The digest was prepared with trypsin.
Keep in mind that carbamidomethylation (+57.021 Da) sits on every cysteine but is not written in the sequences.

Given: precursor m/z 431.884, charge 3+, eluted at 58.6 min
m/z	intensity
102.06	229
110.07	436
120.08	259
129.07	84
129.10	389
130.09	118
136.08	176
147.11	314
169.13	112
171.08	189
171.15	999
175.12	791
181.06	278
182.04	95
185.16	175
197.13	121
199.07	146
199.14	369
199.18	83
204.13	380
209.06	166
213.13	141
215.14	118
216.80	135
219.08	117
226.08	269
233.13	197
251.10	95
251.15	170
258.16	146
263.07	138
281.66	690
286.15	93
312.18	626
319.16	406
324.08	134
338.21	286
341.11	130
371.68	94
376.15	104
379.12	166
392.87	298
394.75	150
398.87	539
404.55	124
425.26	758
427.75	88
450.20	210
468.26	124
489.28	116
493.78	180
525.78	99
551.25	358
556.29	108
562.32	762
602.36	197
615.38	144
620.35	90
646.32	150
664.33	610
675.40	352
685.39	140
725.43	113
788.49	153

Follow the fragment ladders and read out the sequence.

Precursor m/z 431.884, charge 3+, neutral mass 1292.630 Da.

In the y series, reading runs from the C-terminus and begins at water plus a proton (19.018):
y1 175.12: +156.10 = R
y2 312.18: +137.06 = H
y3 425.26: +113.08 = L/I
y4 562.32: +137.06 = H
y5 675.40: +113.08 = L/I
y6 788.49: +113.09 = L/I
Taking the last y ion from MH+ leaves 505.15 = a stretch of undetermined residues

So far the sequence reads [505.15]LLHLHR, with masses in place of the unread parts. Read L as L or I.

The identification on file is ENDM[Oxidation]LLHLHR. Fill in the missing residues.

505.15 = ENDM[Oxidation] (calculated 505.148)
The whole peptide comes to 1292.630 Da, against 1292.630 measured.

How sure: firm
Identified fragments: 102.06 -> a1 | 110.07 -> H immonium | 175.12 -> y1 | 213.13 -> y3^2+ | 226.08 -> b2-H2O | 281.66 -> y4^2+ | 312.18 -> y2 | 338.21 -> y5^2+ | 341.11 -> b3-H2O | 376.15 -> int(DM[Oxidation]L) | 394.75 -> y6^2+ | 425.26 -> y3 | 468.26 -> y7^2+ | 493.78 -> y8-CH4SO^2+ | 525.78 -> y8^2+ | 562.32 -> y4 | 675.40 -> y5 | 788.49 -> y6